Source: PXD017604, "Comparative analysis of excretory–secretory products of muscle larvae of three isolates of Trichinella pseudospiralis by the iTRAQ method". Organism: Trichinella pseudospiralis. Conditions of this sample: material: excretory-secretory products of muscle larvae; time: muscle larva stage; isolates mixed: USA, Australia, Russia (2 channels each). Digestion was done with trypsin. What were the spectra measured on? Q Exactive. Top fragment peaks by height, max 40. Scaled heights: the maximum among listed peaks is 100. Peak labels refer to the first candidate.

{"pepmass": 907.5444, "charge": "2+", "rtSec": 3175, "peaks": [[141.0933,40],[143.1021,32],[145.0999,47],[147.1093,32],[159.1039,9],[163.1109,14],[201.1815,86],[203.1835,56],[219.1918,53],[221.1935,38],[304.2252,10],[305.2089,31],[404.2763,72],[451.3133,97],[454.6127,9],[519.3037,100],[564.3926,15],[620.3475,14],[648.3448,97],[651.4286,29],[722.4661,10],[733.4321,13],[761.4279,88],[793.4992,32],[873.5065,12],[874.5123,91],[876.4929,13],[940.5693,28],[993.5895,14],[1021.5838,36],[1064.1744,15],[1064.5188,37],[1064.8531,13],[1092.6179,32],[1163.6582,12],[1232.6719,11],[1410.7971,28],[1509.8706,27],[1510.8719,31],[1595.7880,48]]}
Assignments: 451.3133 y(1), 564.3926 y(2), 651.4286 y(3), 722.4661 y(4), 793.4992 y(5), 940.5693 y(6), 1410.7971 y(10), 404.2763 b(1), 519.3037 b(2), 648.3448 b(3), 761.4279 b(4), 874.5123 b(5), 1021.5838 b(6), 1092.6179 b(7), 1163.6582 b(8), 1232.6719 b(9)-H2O, 620.3475 a(3), 733.4321 a(4), 993.5895 a(6), 305.2089 cleaved tag
Best hit: (itraq8)-VDELLFAASLK(itraq8)
Posterior probability: 0.99
Other candidates: none
Formula: C70[13C]14H140N18[15N]2O23
Monoisotopic mass: 1813.0811 Da
Explained intensity: 58%
Cleavages seen: 10 of 10
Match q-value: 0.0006
Measured neutral mass: 1813.074 Da